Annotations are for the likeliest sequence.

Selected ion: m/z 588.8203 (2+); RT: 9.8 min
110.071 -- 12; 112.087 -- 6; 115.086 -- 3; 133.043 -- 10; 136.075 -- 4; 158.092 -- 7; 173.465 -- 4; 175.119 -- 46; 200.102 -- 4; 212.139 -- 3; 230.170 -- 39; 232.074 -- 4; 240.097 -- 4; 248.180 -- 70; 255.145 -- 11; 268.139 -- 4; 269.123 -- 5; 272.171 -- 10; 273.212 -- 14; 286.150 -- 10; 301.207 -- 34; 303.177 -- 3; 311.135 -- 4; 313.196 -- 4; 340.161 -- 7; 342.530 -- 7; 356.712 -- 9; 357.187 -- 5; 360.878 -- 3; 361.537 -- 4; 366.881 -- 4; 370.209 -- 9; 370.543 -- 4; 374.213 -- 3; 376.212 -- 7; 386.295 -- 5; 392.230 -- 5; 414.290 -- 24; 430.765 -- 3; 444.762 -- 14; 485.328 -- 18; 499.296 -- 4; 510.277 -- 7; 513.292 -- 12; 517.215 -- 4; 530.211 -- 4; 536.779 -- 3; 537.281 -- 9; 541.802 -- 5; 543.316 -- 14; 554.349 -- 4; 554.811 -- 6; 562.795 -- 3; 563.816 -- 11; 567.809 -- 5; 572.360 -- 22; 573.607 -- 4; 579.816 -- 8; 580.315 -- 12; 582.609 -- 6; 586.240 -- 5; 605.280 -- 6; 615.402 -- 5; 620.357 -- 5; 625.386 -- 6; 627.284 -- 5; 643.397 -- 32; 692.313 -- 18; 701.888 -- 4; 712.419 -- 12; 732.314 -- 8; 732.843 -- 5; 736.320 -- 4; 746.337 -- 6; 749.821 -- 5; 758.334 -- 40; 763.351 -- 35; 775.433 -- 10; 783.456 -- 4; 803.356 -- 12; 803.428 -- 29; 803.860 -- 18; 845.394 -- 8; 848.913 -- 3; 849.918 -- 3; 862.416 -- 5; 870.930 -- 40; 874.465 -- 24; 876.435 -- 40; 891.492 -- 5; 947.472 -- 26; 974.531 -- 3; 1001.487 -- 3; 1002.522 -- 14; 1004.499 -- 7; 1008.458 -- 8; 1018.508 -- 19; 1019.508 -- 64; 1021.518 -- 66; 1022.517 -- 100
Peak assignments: 112.087 -> immonium R-NH3 | 133.043 -> immonium C(cam) | 158.092 -> y1-NH3 | 175.119 -> y1 | 230.170 -> intact tag | 273.212 -> a1 | 286.150 -> y2-NH3 | 301.207 -> b1 | 303.177 -> y2 | 357.187 -> y3-NH3 | 374.213 -> y3 | 386.295 -> a2 | 414.290 -> b2 | 485.328 -> b3 | 517.215 -> y4-NH3 | 554.349 -> b4-H2O | 572.360 -> b4 | 579.816 -> p-H2O^2 | 580.315 -> p-H2O^2 iso1 | 605.280 -> y5 | 615.402 -> a5 | 625.386 -> b5-H2O | 643.397 -> b5 | 692.313 -> y6 | 763.351 -> y7 | 775.433 -> a6 | 803.428 -> b6 | 874.465 -> b7 | 876.435 -> y8 | 974.531 -> a8 | 1002.522 -> b8
Possible peptides:
* (tmt)-ALASAC(cam)AQR: 0.99
Modified residues: a TMT 6/10/11-plex tag on the N-terminus and carbamidomethylation on C6
Chemical formula: C45[13C]4H86N15[15N]O15S
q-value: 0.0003
Organism: Chaetomium thermophilum
Precursor neutral mass: 1175.626 Da
Order taken from the database: none

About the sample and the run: Sample from Thermochaetoides thermophila. Sample conditions: strain: CGMCC 3.17990; material: mycelium; medium: CCM medium; time: 3 days growth; temperature: 30, 50 and 55 °C mixed in one TMT set; fraction: 1. The digesting enzyme was trypsin. Fragmentation by HCD; spectra measured on Q Exactive Plus.